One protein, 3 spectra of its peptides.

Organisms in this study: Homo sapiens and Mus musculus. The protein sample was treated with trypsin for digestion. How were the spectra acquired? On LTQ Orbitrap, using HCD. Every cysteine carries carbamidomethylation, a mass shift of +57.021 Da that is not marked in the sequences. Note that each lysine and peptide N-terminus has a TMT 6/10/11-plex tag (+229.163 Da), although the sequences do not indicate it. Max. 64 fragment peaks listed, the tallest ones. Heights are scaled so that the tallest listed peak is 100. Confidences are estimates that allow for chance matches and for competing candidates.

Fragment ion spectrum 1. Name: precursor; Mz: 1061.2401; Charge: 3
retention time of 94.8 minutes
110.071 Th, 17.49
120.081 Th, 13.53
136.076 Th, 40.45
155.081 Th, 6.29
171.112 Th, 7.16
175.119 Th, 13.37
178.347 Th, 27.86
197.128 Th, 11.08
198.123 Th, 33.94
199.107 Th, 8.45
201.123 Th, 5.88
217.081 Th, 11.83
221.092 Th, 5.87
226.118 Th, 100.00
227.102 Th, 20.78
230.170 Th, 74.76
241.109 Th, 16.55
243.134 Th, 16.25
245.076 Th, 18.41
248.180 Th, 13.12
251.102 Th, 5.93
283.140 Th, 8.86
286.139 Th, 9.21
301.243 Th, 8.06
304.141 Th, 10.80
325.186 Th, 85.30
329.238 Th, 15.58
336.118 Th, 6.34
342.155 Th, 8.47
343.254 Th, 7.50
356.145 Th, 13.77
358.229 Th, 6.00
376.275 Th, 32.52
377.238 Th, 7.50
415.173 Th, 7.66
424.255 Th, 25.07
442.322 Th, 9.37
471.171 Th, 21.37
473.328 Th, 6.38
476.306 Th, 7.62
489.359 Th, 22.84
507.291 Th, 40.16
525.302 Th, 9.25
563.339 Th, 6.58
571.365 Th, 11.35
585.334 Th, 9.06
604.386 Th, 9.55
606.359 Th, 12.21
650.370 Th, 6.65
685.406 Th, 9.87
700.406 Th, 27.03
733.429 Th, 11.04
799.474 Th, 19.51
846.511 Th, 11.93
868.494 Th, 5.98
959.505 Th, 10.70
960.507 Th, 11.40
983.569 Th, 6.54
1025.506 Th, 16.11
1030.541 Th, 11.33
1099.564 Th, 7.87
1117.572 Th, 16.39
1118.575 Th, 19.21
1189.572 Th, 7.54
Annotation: 376.275 [y1 +K]; 489.359 [y2 +L]; 604.386 [y3 +D]; 733.429 [y4 +E]; 846.511 [y5 +L]; 983.569 [y6 +H]; 329.238 [b1 +V]; 442.322 [b2 +L]; 571.365 [b3 +E]; 700.406 [b4 +E]; 799.474 [b5 +V]; 959.505 [b6 +C]; 1030.541 [b7 +A]; 1117.572 [b8 +S]; 1099.564 [b8-H2O]; 301.243 [a1]; 226.118 [int. PGA]; 283.140 [int. PQG]; 585.334 [int. PGALFV]; 110.071 [Imm-H]; 120.081 [Imm-F]; 230.170 [tag ion]; 960.507 [b6 13C]; 1118.575 [b8 13C]
Top hit: VLEEVCASPQGPGALFVQSHLEDLK
Probability: 99%
Alternatives: none close

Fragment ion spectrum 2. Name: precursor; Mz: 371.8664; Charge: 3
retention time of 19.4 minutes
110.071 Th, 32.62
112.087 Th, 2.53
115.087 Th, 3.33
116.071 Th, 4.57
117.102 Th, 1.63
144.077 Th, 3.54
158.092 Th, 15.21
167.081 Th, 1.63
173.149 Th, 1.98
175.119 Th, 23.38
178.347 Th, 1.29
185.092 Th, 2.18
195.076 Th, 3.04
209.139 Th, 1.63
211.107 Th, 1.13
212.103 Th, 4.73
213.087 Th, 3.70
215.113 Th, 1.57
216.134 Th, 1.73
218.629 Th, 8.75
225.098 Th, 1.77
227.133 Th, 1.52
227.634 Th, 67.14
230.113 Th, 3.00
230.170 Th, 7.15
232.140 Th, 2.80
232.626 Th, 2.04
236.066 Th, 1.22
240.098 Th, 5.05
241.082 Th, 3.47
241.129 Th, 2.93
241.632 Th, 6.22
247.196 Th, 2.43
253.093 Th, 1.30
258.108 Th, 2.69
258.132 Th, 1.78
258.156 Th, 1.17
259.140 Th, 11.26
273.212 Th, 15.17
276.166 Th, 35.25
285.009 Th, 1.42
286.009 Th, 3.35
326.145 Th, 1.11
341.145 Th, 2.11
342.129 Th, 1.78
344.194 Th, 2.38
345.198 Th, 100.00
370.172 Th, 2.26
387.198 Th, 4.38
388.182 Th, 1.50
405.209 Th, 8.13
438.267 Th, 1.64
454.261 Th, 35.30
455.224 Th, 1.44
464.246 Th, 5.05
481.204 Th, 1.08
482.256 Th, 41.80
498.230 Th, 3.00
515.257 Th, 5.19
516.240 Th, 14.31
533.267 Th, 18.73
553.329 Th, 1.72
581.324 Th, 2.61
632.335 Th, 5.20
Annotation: 175.119 [y1 +R]; 276.166 [y2 +T]; 405.209 [y3 +E]; 533.267 [y4 +Q]; 632.335 [y5 +V]; 345.198 [b1 +D]; 482.256 [b2 +H]; 241.632 [b2²⁺]; 581.324 [b3 +V]; 158.092 [y1-NH3]; 258.156 [y2-H2O]; 259.140 [y2-NH3]; 387.198 [y3-H2O]; 388.182 [y3-NH3]; 515.257 [y4-H2O]; 516.240 [y4-NH3]; 258.132 [y4-H2O²⁺]; 464.246 [b2-H2O]; 232.626 [b2-H2O²⁺]; 454.261 [a2]; 553.329 [a3]; 230.113 [int. QE-CO]; 240.098 [int. QE-H2O]; 258.108 [int. QE]; 110.071 [Imm-H]; 112.087 [Imm-R-NH3]; 230.170 [tag ion]
Top hit: DHVQETR
Probability: 99%
Alternatives: none close

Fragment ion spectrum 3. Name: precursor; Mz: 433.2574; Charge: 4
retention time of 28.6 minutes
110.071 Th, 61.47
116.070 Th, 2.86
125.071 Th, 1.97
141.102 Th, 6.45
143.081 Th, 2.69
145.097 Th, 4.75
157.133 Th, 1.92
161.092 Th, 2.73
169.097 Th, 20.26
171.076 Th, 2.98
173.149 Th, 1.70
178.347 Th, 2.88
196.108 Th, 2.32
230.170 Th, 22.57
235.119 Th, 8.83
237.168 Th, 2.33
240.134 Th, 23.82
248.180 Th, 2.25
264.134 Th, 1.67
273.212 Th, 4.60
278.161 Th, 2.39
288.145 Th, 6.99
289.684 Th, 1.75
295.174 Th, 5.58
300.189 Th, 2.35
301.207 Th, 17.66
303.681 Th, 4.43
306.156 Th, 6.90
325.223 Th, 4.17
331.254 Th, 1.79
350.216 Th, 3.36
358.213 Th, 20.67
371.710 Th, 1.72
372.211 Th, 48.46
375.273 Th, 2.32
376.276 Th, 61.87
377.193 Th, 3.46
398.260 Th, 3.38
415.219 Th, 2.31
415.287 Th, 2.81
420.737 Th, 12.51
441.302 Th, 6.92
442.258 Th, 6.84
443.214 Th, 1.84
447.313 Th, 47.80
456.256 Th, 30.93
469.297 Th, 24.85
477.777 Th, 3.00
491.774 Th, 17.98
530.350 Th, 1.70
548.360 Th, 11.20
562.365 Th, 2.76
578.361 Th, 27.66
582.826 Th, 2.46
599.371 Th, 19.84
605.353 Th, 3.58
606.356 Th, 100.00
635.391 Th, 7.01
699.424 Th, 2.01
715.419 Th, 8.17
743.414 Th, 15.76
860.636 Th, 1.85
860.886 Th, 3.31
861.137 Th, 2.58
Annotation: 376.276 [y1 +K]; 447.313 [y2 +A]; 548.360 [y3 +T]; 635.391 [y4 +S]; 301.207 [b1 +A]; 398.260 [b2 +P]; 469.297 [b3 +A]; 606.356 [b4 +H]; 303.681 [b4²⁺]; 743.414 [b5 +H]; 372.211 [b5²⁺]; 420.737 [b6²⁺ +P]; 456.256 [b7²⁺ +A]; 491.774 [b8²⁺ +A]; 530.350 [y3-H2O]; 582.826 [b10-H2O²⁺]; 273.212 [a1]; 441.302 [a3]; 578.361 [a4]; 715.419 [a5]; 141.102 [int. PA-CO]; 143.081 [int. AA]; 169.097 [int. PA]; 235.119 [int. HP]; 240.134 [int. PAA]; 306.156 [int. PAH]; 377.193 [int. HPAA]; 443.214 [int. PAHH]; 110.071 [Imm-H]; 230.170 [tag ion]
Top hit: APAHHPAAISTAK
Probability: 99%
Alternatives: none close

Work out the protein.
RRP12-like protein (RRP12, Q5JTH9, Homo sapiens).

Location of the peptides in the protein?
APAHHPAAISTAK (274-286), DHVQETR (575-581), VLEEVCASPQGPGALFVQSHLEDLK (794-818).

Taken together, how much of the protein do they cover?
They cover 3% of the protein, 45 of its 1297 residues.